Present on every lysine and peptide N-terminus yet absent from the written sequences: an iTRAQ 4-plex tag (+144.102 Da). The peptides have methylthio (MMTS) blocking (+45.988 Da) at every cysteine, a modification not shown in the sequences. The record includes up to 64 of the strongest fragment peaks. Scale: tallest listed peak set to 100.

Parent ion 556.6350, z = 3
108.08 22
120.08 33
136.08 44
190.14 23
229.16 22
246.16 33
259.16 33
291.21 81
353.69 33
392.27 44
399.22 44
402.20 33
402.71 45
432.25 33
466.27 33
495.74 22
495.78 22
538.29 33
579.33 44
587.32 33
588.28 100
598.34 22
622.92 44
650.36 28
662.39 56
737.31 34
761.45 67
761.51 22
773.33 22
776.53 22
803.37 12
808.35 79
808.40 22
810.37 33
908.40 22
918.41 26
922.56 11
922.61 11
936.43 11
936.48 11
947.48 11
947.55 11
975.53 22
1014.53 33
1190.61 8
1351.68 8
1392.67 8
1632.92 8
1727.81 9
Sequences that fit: {"ESGSTMAVVAAQTK": "fairly confident, 90%"}
Mods: only the fixed ones; Theoretical neutral mass: 1666.8804 Da; Mass error: +1.7 ppm; Taxon: Corchorus olitorius
Peaks accounted for: 246.16 is a1; 291.21 is y1; 392.27 is y2; 466.27 is y8(2+); 588.28 is b5-H2O; 662.39 is y5; 737.31 is b6; 761.45 is y6; 808.35 is b7

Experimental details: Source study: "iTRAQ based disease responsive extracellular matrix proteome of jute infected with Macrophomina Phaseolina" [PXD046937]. In terms of species, the sample is from Corchorus olitorius. Conditions of this sample: run type: fraction series; material: seedling extracellular matrix; extract: CaCl2-extracted cell wall proteins; itraq mix: uninfected control (114), Macrophomina phaseolina infected 24 h (115), 48 h (116), 96 h (117); fraction: SCX fraction 5. The proteins were cleaved with trypsin. The instrument used was TripleTOF 6600.